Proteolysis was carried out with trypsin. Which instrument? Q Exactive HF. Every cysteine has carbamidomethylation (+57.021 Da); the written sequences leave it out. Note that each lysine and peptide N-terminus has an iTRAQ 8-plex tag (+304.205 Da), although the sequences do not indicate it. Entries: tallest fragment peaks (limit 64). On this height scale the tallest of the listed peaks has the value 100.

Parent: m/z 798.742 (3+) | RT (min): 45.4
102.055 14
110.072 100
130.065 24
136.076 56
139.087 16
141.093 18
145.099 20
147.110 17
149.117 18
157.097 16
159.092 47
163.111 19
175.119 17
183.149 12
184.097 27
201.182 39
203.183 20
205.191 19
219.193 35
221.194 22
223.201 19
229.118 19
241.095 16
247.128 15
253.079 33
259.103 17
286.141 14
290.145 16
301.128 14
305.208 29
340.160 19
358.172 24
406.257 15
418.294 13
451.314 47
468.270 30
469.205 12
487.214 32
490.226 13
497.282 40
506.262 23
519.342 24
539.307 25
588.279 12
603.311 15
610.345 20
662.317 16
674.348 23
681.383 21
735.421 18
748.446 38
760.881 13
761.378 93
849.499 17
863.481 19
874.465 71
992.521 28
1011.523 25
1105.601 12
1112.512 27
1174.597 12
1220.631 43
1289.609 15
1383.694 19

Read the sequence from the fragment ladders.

Charge 3+ and m/z 798.742 put the neutral mass of the precursor at 2393.204 Da.

The y series goes from the C-terminus, and its starting value is water plus a proton (19.018):
y2 290.145: +271.127 = a mass that would fit D + R
y4 490.226: +200.081 = a mass that would fit A + E
y5 603.311: +113.085 = L/I
y6 674.348: +71.037 = A
y7 761.378: +87.030 = S
y8 874.465: +113.087 = L/I
y9 1011.523: +137.058 = H
y10 1174.597: +163.074 = Y
y11 1289.609: +115.012 = D
End of the y ladder to MH+: 1104.60 = residues left unassigned

b ladder from the N-terminus, baseline proton = 1.007:
b1 406.257: +405.250 = T with the terminal +304.21
b2 519.342: +113.085 = L/I
b4 735.421: +216.079 = a mass that would fit D + T, or E + S
b5 863.481: +128.060 = Q
b6 992.521: +129.040 = E
b7 1105.601: +113.080 = L/I
b8 1220.631: +115.030 = D
b9 1383.694: +163.063 = Y

These singly charged ions give only part of the sequence: TL<216.079>QELDYHLSAL<200.081><271.127>. I and L are not distinguished.

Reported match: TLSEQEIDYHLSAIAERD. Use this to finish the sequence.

SE accounts for the 216.079 gap (calc. 216.075).
AE accounts for the 200.081 gap (calc. 200.080).
RD accounts for the 271.127 gap (calc. 271.128).
Calculated mass 2393.202 Da; observed 2393.204 Da.

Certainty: very high
Annotated peaks: {"290.145": "y2", "490.226": "y4", "603.311": "y5", "674.348": "y6", "761.378": "y7", "874.465": "y8", "1011.523": "y9", "506.262": "y9^2", "1174.597": "y10", "1289.609": "y11", "406.257": "b1", "519.342": "b2", "735.421": "b4", "863.481": "b5", "992.521": "b6", "1105.601": "b7", "1220.631": "b8", "1383.694": "b9", "760.881": "b10^2", "229.118": "ID internal", "301.128": "YH internal", "102.055": "imm E", "110.072": "imm H", "136.076": "imm Y"}